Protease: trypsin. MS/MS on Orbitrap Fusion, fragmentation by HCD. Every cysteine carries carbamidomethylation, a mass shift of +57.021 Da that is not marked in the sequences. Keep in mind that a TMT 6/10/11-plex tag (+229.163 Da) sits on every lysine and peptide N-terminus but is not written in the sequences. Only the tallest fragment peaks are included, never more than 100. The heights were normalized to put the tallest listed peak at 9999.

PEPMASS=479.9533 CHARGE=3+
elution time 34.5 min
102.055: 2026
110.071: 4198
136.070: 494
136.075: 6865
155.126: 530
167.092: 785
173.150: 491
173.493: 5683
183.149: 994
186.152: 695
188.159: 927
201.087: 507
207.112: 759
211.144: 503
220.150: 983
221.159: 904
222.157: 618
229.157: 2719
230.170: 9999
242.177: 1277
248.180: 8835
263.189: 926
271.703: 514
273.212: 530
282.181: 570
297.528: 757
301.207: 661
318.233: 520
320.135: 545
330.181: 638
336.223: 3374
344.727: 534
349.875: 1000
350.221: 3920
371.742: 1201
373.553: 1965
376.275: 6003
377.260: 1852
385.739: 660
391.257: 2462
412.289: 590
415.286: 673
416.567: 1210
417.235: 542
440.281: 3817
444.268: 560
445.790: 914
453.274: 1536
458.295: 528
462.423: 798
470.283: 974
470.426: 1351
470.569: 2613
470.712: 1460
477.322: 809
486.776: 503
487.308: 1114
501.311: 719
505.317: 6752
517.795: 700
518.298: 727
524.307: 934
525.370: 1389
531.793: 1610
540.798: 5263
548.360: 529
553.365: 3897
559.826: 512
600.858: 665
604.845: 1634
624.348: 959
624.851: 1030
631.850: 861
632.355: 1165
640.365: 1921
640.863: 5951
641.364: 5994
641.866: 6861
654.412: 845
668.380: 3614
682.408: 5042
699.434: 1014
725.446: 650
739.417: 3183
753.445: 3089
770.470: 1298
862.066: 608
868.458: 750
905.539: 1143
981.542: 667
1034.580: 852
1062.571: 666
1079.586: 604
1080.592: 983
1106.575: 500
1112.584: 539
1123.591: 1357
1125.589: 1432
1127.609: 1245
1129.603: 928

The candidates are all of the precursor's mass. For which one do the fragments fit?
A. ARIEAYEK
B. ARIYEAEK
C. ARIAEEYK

A (ARIEAYEK). Ion matches (b and y): 14 for A, 8 for B and 10 for C.

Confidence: 99%
Peak assignments: {"tag ion": 230.170, "Imm-Y": 136.075, "y2": 505.317, "y1": 376.275, "b4-NH3": 682.408, "b4^2": 350.221, "b3-NH3": 553.365, "b2-NH3": 440.281, "y3": 668.380, "y4": 739.417, "b5-NH3": 753.445, "b2^2": 229.157, "Imm-E": 102.055, "b7^2": 531.793, "b5": 770.470, "y2-H2O": 487.308, "b4": 699.434, "b2-H2O^2": 220.150, "a7": 1034.580, "y5": 868.458, "y6": 981.542, "b7": 1062.571, "b1": 301.207, "b5^2": 385.739, "a1": 273.212}